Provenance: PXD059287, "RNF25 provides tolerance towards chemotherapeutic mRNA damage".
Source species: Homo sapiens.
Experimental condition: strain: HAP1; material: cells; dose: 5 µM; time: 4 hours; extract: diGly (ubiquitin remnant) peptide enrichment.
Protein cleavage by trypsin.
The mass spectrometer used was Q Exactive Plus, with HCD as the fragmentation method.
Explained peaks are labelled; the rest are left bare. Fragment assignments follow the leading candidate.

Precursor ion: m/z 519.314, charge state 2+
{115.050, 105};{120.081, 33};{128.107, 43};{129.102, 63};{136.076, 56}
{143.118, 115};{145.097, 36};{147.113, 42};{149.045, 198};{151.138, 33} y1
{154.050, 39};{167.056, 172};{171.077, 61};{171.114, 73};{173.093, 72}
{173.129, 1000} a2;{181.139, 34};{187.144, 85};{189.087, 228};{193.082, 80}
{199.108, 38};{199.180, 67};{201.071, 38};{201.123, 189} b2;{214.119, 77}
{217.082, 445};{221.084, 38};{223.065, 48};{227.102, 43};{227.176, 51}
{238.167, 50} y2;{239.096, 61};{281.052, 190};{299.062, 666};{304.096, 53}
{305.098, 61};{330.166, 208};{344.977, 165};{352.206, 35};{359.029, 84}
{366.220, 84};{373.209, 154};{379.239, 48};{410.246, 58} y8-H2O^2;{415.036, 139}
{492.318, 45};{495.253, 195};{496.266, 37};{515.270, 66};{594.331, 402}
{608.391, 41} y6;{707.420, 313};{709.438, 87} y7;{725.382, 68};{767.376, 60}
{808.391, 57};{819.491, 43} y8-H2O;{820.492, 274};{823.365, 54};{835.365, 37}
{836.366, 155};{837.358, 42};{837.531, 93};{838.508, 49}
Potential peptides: {"TVQTLGSLSK(+4)": 0.35, "other": 0.65}
Neutral mass: 1036.613 Da